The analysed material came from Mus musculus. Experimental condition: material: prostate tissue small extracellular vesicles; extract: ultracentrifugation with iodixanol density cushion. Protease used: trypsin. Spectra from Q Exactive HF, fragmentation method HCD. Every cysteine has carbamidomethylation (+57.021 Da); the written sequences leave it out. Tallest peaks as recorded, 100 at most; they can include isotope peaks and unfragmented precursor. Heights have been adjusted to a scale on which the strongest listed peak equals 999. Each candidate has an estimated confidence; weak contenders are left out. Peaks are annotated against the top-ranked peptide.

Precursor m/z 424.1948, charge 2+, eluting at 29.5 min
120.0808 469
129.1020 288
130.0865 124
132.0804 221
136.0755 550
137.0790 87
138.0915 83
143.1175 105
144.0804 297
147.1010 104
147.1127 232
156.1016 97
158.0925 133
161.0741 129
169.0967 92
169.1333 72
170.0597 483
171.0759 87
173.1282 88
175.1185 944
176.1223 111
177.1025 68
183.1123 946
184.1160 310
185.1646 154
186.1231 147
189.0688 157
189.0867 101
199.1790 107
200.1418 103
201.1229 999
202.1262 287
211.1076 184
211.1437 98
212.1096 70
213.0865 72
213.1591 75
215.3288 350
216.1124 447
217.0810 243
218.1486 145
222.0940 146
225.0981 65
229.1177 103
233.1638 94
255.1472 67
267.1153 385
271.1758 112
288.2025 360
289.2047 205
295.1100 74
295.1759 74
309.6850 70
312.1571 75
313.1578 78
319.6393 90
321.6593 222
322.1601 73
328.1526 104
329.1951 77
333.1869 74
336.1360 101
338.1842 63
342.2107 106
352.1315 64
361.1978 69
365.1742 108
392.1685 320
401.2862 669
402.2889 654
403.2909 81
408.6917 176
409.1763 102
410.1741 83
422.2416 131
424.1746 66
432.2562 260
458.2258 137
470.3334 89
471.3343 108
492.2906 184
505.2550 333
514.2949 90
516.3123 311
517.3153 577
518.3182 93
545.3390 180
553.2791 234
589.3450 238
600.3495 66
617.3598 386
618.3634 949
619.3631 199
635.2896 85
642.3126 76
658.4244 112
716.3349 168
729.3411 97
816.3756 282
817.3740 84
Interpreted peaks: y1 (147.1127), y2 (218.1486), y4 (422.2416), y5 (553.2791), y6 (716.3349), b2 (295.1100), y1-18 (129.1020), y1-17 (130.0865), y2-17 (201.1229), a2 (267.1153), imm(F) (120.0808), imm(Y) (136.0755), imm(Y) 13C (137.0790), y2-17 13C (202.1262)
Top hit: MYMGFAK (prob. 0.85)
Mods: none
Theoretical neutral mass: 846.3768 Da
Backbone bonds with an ion: 5 of 6
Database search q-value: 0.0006
Protein: Protein-glutamine gamma-glutamyltransferase 4 (Tgm4, Q8BZH1)
Observed mass: 846.375 Da
Cleavage: one end was not made by the enzyme
Residues the ladder does not order: G4-F5